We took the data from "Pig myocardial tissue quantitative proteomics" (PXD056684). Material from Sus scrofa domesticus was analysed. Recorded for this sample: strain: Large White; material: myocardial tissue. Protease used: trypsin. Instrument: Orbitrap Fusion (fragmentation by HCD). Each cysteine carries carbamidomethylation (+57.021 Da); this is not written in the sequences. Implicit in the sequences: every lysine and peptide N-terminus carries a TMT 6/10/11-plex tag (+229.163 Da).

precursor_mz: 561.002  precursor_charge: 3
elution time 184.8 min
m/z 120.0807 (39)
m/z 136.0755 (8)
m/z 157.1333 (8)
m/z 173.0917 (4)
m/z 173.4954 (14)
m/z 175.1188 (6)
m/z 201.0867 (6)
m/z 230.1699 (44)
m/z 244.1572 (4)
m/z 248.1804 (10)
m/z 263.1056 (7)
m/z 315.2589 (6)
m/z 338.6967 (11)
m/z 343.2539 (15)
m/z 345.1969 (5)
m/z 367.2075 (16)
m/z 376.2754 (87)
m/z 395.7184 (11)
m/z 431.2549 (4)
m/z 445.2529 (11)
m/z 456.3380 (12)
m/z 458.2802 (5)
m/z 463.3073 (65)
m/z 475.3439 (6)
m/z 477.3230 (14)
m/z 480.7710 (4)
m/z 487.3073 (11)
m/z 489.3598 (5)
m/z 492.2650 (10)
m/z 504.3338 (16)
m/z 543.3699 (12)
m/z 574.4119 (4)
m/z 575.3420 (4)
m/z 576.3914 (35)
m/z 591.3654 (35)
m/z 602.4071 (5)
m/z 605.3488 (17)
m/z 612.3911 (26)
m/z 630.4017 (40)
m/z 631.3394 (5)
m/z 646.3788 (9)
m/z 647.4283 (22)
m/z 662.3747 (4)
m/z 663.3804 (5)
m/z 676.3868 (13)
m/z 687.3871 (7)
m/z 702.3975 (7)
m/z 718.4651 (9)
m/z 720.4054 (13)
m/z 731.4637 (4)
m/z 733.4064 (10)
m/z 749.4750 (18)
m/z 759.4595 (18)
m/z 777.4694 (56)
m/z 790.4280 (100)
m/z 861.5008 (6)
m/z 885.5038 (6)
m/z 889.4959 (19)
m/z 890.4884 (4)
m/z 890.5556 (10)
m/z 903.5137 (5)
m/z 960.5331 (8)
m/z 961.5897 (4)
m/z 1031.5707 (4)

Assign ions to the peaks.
[(376.28, "y1 +K"), (504.33, "y2 +Q"), (591.37, "y3 +S"), (720.41, "y4 +E"), (343.25, "b1 +L"), (456.34, "b2 +L"), (543.37, "b3 +S"), (630.40, "b4 +S"), (777.47, "b5 +F"), (890.56, "b6 +L"), (961.59, "b7 +A"), (487.31, "y2-NH3"), (244.16, "y2-NH3 2+"), (702.40, "y4-H2O"), (612.39, "b4-H2O"), (759.46, "b5-H2O"), (315.26, "a1"), (602.41, "a4"), (749.48, "a5"), (173.09, "internal-AE-CO"), (201.09, "internal-AE"), (120.08, "imm(F)"), (230.17, "cleaved tag")]

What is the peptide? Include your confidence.
LLSSFLAESQK (0.99)
Likely interfering peptide: DFLAGGVAAAISK [z=3] - y2 463.31, b2 492.27, y3 576.39, b3 605.35, y4 647.43, b4 676.39, y5 718.47, b5 733.41, b6 790.43, b7 889.50, b8 960.53, b9 1031.57